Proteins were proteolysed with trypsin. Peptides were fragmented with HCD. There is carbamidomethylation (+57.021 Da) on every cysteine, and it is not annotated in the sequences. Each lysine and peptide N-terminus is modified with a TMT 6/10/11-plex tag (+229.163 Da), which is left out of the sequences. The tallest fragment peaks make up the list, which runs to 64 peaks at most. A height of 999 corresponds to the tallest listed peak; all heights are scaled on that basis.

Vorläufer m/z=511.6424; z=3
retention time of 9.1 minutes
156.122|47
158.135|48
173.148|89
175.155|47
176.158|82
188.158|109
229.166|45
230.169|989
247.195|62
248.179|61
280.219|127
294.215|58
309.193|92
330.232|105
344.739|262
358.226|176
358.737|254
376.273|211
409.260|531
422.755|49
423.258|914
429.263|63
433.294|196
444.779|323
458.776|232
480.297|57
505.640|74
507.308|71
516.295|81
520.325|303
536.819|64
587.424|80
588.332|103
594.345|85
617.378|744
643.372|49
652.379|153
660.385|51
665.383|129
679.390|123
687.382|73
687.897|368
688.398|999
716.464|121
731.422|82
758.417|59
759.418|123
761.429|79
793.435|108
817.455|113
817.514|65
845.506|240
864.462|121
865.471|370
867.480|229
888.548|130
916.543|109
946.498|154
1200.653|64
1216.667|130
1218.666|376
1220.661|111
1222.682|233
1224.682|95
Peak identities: 376.273: y1 +K, 433.294: y2 +G, 520.325: y3 +S, 617.378: y4 +P, 309.193: y4^2+, 817.455: y6 +EA, 946.498: y7 +E, 587.424: b1 +K, 294.215: b1^2+, 716.464: b2 +E, 358.737: b2^2+, 845.506: b3 +E, 423.258: b3^2+, 916.543: b4 +A, 458.776: b4^2+, 817.514: a3, 888.548: a4, 505.640: precursor-18^3+, 230.169: cleaved tag
Plausible peptides:
#1 KEEAPSGK, 0.99
Mods: only the fixed ones
Calculated monoisotopic mass: 1531.9178 Da
Intensity explained: 43%
Bond coverage: 7 of 7
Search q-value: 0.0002